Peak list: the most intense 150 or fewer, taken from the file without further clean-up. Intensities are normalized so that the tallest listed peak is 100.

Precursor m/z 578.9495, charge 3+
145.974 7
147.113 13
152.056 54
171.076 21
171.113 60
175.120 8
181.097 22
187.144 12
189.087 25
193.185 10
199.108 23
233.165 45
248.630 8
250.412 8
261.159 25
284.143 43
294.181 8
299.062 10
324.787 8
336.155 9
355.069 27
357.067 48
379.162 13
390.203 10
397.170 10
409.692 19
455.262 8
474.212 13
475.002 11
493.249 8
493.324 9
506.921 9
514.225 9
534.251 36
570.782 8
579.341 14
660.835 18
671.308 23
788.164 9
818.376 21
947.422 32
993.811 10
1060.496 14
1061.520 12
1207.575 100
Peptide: ESPTLFIEFHGSNEK
Assignment confidence: confident
Molecular formula: C78H115N19O26
Theoretical neutral mass: 1733.8261 Da
Share of listed intensity explained: 39%
Protein match: D-lactate dehydrogenase (cytochrome) (CELE_F32D8.12, Q8I4K2)
Residues: 283-297
Species: Caenorhabditis elegans
Stretches of unproven order: E1-S2, P3-T4, G11-S12, N13-E14
Labelled peaks:
1207.575	y10+
534.251	y5+
947.422	y8+
189.087	a2+
671.308	y6+
818.376	y7+
409.692	y7++
660.835	y11++
1060.496	y9+
474.212	y8++
147.113	y1+
390.203	y3+
397.170	b4-H2O+
506.921	y13+++
336.155	y6++

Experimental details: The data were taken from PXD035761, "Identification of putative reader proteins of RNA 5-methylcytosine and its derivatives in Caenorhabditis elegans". Organism of origin: Caenorhabditis elegans. Conditions of this sample: material: whole worm lysate, RNA bait pulldown; time: gravid adult; medium: NGM plates with E. coli HB101. Protein cleavage by trypsin. Instrument of acquisition: Q Exactive. Note that fragments of known charge are reported as if singly charged.